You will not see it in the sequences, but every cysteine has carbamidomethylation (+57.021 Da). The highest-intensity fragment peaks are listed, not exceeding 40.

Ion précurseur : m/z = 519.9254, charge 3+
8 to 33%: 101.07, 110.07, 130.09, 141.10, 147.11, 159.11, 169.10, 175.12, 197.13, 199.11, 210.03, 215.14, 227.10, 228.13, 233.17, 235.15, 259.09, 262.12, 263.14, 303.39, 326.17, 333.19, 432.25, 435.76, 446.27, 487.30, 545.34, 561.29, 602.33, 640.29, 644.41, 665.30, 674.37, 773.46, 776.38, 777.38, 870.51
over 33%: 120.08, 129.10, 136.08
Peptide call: M(ox)TQHLEQLELGDK
How sure: good
Modifications: oxidation on M1
Elemental formula: C65H108N18O24S
Precursor error: +2.5 ppm
Share of listed intensity explained: 20%
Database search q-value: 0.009
Measured neutral mass: 1556.754 Da
Order not shown by the fragments: M1-Q7, L10-D12
Matched peaks:
imm Q	101.07
imm H	110.07
y1-H2O	129.10
y1-NH3	130.09
y1	147.11
y4	432.25
y5	561.29
y6	674.37

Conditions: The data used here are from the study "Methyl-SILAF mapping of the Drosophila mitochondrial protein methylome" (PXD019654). Species sampled: Drosophila melanogaster. Digested with trypsin. The data were collected using HCD fragmentation.